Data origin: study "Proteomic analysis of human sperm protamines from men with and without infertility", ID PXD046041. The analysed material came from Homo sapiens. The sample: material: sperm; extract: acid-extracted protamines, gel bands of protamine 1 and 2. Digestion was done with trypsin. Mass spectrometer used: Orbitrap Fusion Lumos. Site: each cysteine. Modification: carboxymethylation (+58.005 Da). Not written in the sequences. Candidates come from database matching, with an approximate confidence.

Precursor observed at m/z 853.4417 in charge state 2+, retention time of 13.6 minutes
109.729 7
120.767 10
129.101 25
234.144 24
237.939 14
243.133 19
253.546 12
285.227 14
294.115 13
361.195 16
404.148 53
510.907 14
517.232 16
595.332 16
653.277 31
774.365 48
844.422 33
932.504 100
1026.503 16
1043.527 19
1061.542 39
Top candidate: LECLKEPGKTSVESK (0.90)
Mods: only the fixed ones | Chemical formula: C72H124N18O27S | Precursor mass error: +4.9 ppm | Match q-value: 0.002 | From protein: Calcium-binding tyrosine phosphorylation-regulated protein (CABYR, O75952) | Protein positions: 80-94 | Observed mass: 1704.869 Da | Order taken from the database: L1-E2, P7-E13, S14-K15
Fragment matches:
y2	234.14
y9	932.50
y10	1061.54
y11++	595.33
b2	243.13
b3	404.15
b4	517.23
b6	774.37
y1-H2O	129.10
y10-H2O	1043.53
precursor-H2O++	844.42